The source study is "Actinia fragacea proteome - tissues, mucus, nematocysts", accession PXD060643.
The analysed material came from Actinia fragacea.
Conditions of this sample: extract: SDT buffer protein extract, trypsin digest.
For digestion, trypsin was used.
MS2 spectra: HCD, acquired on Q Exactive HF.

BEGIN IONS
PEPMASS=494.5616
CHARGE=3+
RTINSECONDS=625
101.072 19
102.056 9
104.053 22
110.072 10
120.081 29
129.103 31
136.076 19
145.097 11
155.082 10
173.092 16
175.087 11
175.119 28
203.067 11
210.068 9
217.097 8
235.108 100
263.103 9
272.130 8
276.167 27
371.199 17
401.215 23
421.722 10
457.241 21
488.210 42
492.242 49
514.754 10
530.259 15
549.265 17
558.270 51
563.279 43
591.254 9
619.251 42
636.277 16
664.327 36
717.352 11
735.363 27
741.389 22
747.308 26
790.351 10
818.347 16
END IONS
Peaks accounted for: 101.072 (immonium Q); 102.056 (immonium E); 104.053 (immonium M); 145.097 (int(AT-28)); 155.082 (int(AT-18)); 173.092 (int(AT)); 175.119 (y1); 276.167 (y2); 488.210 (b4); 492.242 (y4); 563.279 (y5); 591.254 (a5); 619.251 (b5); 664.327 (y6); 717.352 (y7-18); 735.363 (y7); 747.308 (b6); 790.351 (a7); 818.347 (b7)
Best hit: SRDEMQATASETR [0.99]
Calculated monoisotopic mass: 1480.6576 Da
Precursor error: +3.6 ppm
Share of listed intensity explained: 50%
Bond coverage: 8 of 12
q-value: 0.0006
Source protein: Nesprin-1-like (LOC116308019, A0A6P8J3K3)
Protein positions: 1391-1403
Neutral mass: 1480.663 Da